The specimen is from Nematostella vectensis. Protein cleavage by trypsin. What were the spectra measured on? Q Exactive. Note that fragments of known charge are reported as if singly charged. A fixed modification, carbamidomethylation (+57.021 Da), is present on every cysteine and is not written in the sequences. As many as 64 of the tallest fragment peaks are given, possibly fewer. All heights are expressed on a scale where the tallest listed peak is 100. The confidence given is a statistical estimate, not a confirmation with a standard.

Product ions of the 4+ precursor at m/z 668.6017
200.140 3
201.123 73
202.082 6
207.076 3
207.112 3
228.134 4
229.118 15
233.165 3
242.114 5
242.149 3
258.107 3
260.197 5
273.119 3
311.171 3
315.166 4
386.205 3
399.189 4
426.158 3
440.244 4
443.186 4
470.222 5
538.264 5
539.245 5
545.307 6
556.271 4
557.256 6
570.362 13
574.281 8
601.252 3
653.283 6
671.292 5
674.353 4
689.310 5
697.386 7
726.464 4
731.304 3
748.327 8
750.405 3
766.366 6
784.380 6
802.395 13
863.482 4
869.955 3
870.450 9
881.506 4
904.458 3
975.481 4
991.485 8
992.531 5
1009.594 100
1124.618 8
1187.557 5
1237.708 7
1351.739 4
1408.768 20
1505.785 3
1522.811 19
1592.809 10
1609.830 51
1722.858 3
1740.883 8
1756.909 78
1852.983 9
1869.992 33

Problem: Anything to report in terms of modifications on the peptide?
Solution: None to report.

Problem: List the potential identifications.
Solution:
  DISTASNIIFSNGNLDPWRPGGVLK: 0.99

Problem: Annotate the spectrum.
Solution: 1009.59 [y9], 1756.91 [y16], 201.12 [a2], 1609.83 [y15], 1869.99 [y17], 1408.77 [y13], 1522.81 [y14], 229.12 [b2], 802.40 [b8], 570.36 [y6], 1592.81 [y15-17], 1852.98 [y17-17], 870.45 [y16-17^2], 1124.62 [y10], 1237.71 [y11], 202.08 [int SN], 784.38 [b8-18], 557.26 [b6-18], 260.20 [y2], 689.31 [b7], 671.29 [b7-18], 470.22 [b5-18], 315.17 [int SNI], 399.19 [b4-18], 726.46 [y7], 1351.74 [y12], 228.13 [int NI], 273.12 [int ASN], 869.96 [y16-18^2], 386.21 [int ASNI], 311.17 [int PGGV], 1505.79 [y14-17], 200.14 [int NI-28]

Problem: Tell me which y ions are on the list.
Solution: y2, y6, y7, y9, y10, y11, y12, y13, y14, y15, y16 and y17.